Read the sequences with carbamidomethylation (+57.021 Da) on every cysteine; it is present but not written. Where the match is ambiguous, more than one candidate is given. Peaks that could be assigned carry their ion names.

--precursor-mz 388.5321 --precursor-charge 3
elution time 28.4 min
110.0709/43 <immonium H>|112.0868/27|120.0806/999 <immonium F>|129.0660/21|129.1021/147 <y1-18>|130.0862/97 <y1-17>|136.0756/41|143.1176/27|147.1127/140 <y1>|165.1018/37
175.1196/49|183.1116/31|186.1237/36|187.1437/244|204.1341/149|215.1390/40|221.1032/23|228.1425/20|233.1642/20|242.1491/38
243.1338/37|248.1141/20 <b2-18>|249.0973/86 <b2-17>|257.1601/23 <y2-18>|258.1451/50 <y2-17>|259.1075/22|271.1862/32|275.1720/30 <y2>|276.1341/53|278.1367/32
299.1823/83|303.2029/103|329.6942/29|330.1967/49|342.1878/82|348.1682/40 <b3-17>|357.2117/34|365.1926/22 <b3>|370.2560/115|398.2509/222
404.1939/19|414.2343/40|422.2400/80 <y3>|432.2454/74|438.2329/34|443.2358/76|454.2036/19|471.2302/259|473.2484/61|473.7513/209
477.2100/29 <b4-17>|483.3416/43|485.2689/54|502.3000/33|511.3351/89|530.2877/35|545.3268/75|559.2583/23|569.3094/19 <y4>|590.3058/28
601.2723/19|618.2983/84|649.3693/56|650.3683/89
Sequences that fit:
#1 QHVETFFQK: 99%
Mods: none
Precursor mass error: -2.3 ppm
Intensity explained: 37%
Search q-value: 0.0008
Observed mass: 1162.574 Da
Likely also present: RAAVLFQQVK (3+), giving b3 299.1823, b4 398.2509, y4 502.3000, b5 511.3351, y5 649.3693

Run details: Species in the dataset: Homo sapiens and Mus musculus. Recorded for this sample: strain: C57BL/6; material: cerebellum; genotype: wild type; extract: whole tissue lysate (8 M urea); method: Orbitrap Exploris 480. Proteins were digested with trypsin. The experiment used HCD for fragmentation.